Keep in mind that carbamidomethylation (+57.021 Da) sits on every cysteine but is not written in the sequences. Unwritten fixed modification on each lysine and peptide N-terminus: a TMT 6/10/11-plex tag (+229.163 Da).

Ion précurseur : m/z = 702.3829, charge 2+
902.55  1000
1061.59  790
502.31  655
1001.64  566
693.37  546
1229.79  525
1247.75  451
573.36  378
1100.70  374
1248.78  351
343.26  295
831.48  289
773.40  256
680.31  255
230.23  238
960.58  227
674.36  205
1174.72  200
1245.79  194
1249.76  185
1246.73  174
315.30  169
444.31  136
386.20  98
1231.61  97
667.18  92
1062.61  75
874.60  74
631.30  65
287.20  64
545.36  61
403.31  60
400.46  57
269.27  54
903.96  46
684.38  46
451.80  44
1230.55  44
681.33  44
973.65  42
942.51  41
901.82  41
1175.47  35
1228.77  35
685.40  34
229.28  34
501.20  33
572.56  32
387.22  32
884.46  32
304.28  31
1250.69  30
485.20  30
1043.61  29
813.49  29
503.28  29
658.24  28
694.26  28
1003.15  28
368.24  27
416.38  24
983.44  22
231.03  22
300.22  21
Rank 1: LTEEAEVVER
Conf.: high, 99%
Modifications: only the fixed ones; Calculated mass: 1402.7507 Da; Intensity explained: 70%; Cleavages seen: 8 of 9; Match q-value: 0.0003; From protein: Microtubule-associated protein (PAPYR_3485, A0ABQ8USV7); Location: 116-125; Organism: Paratrimastix pyriformis; Measured neutral mass: 1402.751 Da; Order taken from the database: E4-A5
Marked peaks: y2-NH3 (287.20); y2 (304.28); a1 (315.30); b1 (343.26); y3-NH3 (386.20); y3-NH3 isotope (387.22); y3 (403.31); b2 (444.31); y4 (502.31); y4 isotope (503.28); a3 (545.36); b3 (573.36); y5 (631.30); a4 (674.36); p-H2O^2 (693.37); b5 (773.40); y7-H2O (813.49); y7 (831.48); a6 (874.60); b6-H2O (884.46); b6 (902.55); y8-H2O (942.51); y8 (960.58); a7 (973.65); b7-H2O (983.44); b7 (1001.64); y9-H2O (1043.61); y9 (1061.59); y9 isotope (1062.61); b8 (1100.70); b9 (1229.79)

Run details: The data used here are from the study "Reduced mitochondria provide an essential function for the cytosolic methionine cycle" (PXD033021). Organism: Paratrimastix pyriformis. Conditions of this sample: material: cells; tmt channels: differential centrifugation subcellular fractions (LOPIT). Protein digestion was performed with trypsin. Instrument: Orbitrap Fusion; fragmentation: CID. The fragment scans are low resolution (about ±0.5 m/z).